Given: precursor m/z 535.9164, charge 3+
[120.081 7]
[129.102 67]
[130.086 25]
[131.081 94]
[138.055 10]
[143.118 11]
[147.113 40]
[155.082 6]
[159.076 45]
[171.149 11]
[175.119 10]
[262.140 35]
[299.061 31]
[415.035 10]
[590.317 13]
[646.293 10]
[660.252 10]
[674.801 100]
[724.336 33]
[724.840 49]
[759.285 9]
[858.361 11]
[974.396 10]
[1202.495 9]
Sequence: SAVGGERDEDASGLDK (prob. 0.90)
PTMs: none; Elemental formula: C63H104N20O29; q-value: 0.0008; Source protein: Peptidase S49 N-terminal proteobacteria domain-containing protein (PANT1444_LOCUS17443, A0A7S0HWS2); Order taken from the database: S1-A2, G5-D10, A11-L14
Fragment ions:
[120.081 7] (?)
[129.102 67] (y(1)-H2O)
[130.086 25] (y(1)-NH3)
[131.081 94] (a(2))
[138.055 10] (?)
[143.118 11] (?)
[147.113 40] (y(1))
[155.082 6] (?)
[159.076 45] (b(2))
[171.149 11] (?)
[175.119 10] (?)
[262.140 35] (y(2))
[299.061 31] (?)
[415.035 10] (?)
[590.317 13] (y(6))
[646.293 10] (y(12)(2+))
[660.252 10] (?)
[674.801 100] (y(13)(2+))
[724.336 33] (y(14)(2+))
[724.840 49] (y(14)(2+) isotope)
[759.285 9] (?)
[858.361 11] (?)
[974.396 10] (?)
[1202.495 9] (?)

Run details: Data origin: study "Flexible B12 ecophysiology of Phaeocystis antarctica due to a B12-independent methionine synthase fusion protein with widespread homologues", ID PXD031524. Sample species: Phaeocystis antarctica. Proteolytic enzyme: trypsin. Acquired on Q Exactive.